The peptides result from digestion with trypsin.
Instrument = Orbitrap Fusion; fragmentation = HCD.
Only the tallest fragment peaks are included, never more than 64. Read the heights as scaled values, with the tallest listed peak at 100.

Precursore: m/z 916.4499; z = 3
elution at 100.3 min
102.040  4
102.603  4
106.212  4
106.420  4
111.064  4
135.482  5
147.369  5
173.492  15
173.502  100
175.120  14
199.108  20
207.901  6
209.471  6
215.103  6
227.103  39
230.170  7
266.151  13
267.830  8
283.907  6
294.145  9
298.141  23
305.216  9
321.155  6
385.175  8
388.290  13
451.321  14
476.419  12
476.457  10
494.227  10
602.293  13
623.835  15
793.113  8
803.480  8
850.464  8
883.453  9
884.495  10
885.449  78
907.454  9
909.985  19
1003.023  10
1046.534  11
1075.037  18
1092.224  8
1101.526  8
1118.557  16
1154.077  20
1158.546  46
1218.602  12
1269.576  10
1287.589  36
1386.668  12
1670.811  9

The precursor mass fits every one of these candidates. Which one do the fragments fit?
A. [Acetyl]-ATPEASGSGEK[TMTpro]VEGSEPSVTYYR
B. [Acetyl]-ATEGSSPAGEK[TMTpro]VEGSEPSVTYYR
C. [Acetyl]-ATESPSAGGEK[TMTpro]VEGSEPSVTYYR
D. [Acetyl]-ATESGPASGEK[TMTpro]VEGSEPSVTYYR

(A)
b and y ion matches: 15 for A, 10 for B, 10 for C and 11 for D.

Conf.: confident, 99%
Assignments: 885.449 is y7 | 1158.546 is y10 | 227.103 is int PE | 1287.589 is y11 | 298.141 is int PEA | 199.108 is int TP | 1154.077 is y19^2 | 909.985 is y13^2 | 1075.037 is y17^2 | 1118.557 is y18^2 | 175.120 is y1 | 602.293 is y4 | 1386.668 is y12 | 1218.602 is y20^2 | 1046.534 is y16^2 | 494.227 is b5-H2O | 1269.576 is y11-H2O | 1003.023 is y15^2 | 305.216 is whole tag | 294.145 is b3-H2O | 385.175 is int PEAS | 1101.526 is y9 | 321.155 is y2-NH3 | 215.103 is b2